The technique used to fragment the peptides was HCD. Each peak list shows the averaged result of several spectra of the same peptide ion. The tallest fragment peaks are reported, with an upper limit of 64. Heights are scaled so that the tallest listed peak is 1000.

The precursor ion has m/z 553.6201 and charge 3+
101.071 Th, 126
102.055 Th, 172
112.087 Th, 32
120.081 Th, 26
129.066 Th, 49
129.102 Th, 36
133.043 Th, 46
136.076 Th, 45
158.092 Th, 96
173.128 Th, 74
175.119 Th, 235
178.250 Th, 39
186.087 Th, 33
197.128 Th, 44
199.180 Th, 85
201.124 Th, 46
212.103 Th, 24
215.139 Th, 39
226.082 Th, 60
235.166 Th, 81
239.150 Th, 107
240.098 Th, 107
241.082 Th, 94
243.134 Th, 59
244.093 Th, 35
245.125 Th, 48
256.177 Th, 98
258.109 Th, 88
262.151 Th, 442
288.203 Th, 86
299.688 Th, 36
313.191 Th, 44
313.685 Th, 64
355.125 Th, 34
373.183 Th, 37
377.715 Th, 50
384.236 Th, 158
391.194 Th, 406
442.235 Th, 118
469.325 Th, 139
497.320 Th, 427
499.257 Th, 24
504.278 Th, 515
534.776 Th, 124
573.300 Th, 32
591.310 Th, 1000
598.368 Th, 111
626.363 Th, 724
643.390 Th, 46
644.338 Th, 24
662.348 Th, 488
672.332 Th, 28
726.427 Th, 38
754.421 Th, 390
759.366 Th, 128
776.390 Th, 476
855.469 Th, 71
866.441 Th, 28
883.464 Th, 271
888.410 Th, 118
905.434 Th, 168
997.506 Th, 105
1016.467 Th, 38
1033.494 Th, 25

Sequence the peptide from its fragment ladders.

The precursor at m/z 553.6201, charge 3+, has a neutral mass of 1657.838 Da.

Starting from water plus a proton (19.018), the y series reads from the C-terminus:
y1 175.119: +156.101 = R
y2 262.151: +87.032 = S
y3 391.194: +129.043 = E
y4 504.278: +113.084 = L/I
y5 591.310: +87.032 = S
y6 662.348: +71.038 = A
y7 776.390: +114.042 = N
y8 905.434: +129.044 = E
y9 1033.494: +128.060 = Q
Last y -> MH+ (whole peptide): 625.35 = residues not identified by this step

Take a proton (1.007) as the start and read the b series from the N-terminus:
b2 256.177: +255.170 = a mass that would fit R + V
b3 384.236: +128.059 = Q
b4 497.320: +113.084 = L/I
b5 626.363: +129.043 = E
b6 754.421: +128.058 = Q
b7 883.464: +129.043 = E
b8 997.506: +114.042 = N

The steps fix <gap 255.170>QLEQENASLESR, where a mass stands for residues that they leave open. Read L as L or I.

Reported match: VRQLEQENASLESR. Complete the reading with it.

VR weighs 255.170, for the gap of 255.170.
Peptide mass: 1657.838 Da (calculated).

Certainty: 99%
Annotated peaks: 175.12: y1 | 262.15: y2 | 391.19: y3 | 504.28: y4 | 591.31: y5 | 662.35: y6 | 776.39: y7 | 905.43: y8 | 1033.49: y9 | 256.18: b2 | 384.24: b3 | 497.32: b4 | 626.36: b5 | 313.69: b5^2+ | 754.42: b6 | 377.72: b6^2+ | 883.46: b7 | 442.24: b7^2+ | 997.51: b8 | 499.26: b8^2+ | 534.78: b9^2+ | 158.09: y1-NH3 | 245.13: y2-NH3 | 373.18: y3-H2O | 573.30: y5-H2O | 644.34: y6-H2O | 759.37: y7-NH3 | 888.41: y8-NH3 | 1016.47: y9-NH3 | 239.15: b2-NH3 | 120.08: b2-NH3^2+ | 866.44: b7-NH3 | 469.33: a4 | 598.37: a5 | 726.43: a6 | 855.47: a7 | 173.13: int(SL-CO) | 186.09: int(NA) | 201.12: int(SL) | 215.14: int(LE-CO) | 226.08: int(EN-H2O) | 240.10: int(EQ-H2O) | 243.13: int(LE) | 244.09: int(EN) | 258.11: int(EQ) | 101.07: imm Q | 102.06: imm E | 112.09: imm R-NH3